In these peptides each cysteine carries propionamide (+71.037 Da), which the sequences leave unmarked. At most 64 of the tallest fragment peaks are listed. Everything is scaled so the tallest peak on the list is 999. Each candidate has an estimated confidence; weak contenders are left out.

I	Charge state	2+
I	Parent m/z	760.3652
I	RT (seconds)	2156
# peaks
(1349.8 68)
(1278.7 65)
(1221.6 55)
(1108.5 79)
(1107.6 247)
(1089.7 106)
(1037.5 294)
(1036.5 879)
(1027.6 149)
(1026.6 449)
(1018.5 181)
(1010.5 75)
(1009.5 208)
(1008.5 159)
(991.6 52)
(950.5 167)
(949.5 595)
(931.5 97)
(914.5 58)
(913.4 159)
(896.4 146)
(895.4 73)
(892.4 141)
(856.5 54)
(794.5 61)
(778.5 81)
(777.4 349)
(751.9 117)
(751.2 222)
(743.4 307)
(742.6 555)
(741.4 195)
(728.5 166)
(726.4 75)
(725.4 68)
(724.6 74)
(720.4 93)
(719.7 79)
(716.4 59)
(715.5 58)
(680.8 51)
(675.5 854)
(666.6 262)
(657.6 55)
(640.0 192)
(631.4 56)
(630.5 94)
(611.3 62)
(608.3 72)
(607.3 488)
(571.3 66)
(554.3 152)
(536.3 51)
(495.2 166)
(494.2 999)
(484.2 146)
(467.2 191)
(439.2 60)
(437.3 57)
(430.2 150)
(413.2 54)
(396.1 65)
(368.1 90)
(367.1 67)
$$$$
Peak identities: y3 at 437.3, y4 at 494.2, y5 at 607.3, y6 at 720.4, y7 at 777.4, y8 at 892.4, y9 at 949.5, y10 at 1036.5, y11 at 1107.6, y12 at 1221.6, y13 at 1278.7, y13²⁺ at 640.0, y14 at 1349.8, y14²⁺ at 675.5, b5 at 413.2, b6 at 484.2, b7 at 571.3, b11 at 913.4, b12 at 1026.6, y9-H2O at 931.5, y10-H2O at 1018.5, b5-NH3 at 396.1, b6-NH3 at 467.2, b7-NH3 at 554.3, b9-NH3 at 726.4, b11-H2O at 895.4, b11-NH3 at 896.4, b12-H2O at 1008.5, b12-NH3 at 1009.5, parent-H2O²⁺ at 751.2, y4 iso1 at 495.2, y5 iso1 at 608.3, y7 iso1 at 778.5, b11 iso1 at 914.5, y9 iso1 at 950.5, b12-NH3 iso1 at 1010.5, b12 iso1 at 1027.6, y10 iso1 at 1037.5, y11 iso1 at 1108.5
Peptide candidates:
- AVAGNASGDGLIGM(ox)DR	99%
Modifications: oxidation on M14
Chemical formula: C60H102N20O24S
Intensity explained: 75%
Cleavages seen: 12 of 15
Source protein: 4-hydroxyphenylacetate decarboxylase glycyl radical subunit (hpdB, Q18CP5)
Protein's organism: Clostridioides difficile
Precursor neutral mass: 1518.716 Da

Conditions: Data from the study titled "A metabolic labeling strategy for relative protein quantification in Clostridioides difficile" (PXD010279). Sample source (organism): Clostridioides difficile 630. Conditions of this sample: strain: 630Δerm; material: cells; extract: cytosolic protein fraction; medium: brain heart infusion (BHI) complex medium; time: late exponential phase; internal standard: 15N-labelled cells grown on 15N-CDCM. Protease: trypsin. The mass spectrometer used was LTQ Orbitrap Velos, with CID as the fragmentation method. Low-resolution MS/MS; allow 0.5 m/z on fragment masses.